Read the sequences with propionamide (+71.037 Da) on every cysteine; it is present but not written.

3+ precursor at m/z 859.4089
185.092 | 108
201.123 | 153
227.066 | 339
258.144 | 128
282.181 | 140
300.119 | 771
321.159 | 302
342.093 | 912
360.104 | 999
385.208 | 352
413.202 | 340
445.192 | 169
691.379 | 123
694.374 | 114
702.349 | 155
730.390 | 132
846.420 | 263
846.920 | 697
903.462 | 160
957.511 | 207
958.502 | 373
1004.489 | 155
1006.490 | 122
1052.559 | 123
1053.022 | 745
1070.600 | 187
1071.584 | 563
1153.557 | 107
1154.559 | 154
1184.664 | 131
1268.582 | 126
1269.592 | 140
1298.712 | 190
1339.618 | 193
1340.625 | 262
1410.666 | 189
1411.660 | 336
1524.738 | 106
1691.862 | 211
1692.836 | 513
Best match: EDDLPSDLPALAADFAEDKEICK
ID confidence: fairly high
Chemical formula: C111H174N26O42S; Precursor mass error: +1.9 ppm; Explained intensity: 46%; Backbone bonds with an ion: 9 of 22
Fragment matches: b2-H2O at 227.066, internal LPA at 282.181, internal PSD at 300.119, y2 at 321.159, b3-H2O at 342.093, b3 at 360.104, internal DLPS at 413.202, y5 at 691.379, y15++ at 846.420, y8 at 1006.490, y9 at 1153.557, y10 at 1268.582, y10 13C at 1269.592, y11 at 1339.618, y11 13C at 1340.625, y12 at 1410.666

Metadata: Enzymatic digestion was performed using trypsin. Instrument: Orbitrap Exploris 240; fragmentation: HCD.